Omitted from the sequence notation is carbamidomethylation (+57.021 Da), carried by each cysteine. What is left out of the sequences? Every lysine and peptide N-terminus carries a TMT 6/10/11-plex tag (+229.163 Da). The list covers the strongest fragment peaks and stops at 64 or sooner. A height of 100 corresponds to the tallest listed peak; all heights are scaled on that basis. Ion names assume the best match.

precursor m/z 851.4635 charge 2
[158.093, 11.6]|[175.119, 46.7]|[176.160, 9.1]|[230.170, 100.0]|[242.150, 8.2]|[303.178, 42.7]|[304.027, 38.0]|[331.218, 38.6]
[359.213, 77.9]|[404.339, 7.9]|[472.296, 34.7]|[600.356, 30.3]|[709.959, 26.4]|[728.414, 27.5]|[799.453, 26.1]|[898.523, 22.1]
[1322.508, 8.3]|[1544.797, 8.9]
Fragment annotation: 158.093 (y1-17) | 175.119 (y1) | 230.170 (tag ion) | 242.150 (int(LQ)) | 303.178 (y2) | 331.218 (a1) | 359.213 (b1) | 472.296 (b2) | 600.356 (b3) | 728.414 (b4) | 799.453 (b5) | 898.523 (b6)
Likeliest peptide: ELQQAVLQMEQR (prob. 99%)
PTMs: only the fixed ones; Molecular formula: C69[13C]4H125N20[15N]O23S; Precursor mass error: +2.5 ppm; Source protein: Nucleobindin-1 (Nucb1, Q02819); Position in protein: 387-398; Taxon: Mus musculus; Measured neutral mass: 1700.912 Da; Stretches of unproven order: L7-E10

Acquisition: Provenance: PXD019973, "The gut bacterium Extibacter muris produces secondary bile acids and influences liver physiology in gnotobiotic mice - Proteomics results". The sample was prepared from Mus musculus. Experimental condition: material: liver. Proteins were subjected to digestion with trypsin. Source instrument: Q Exactive HF.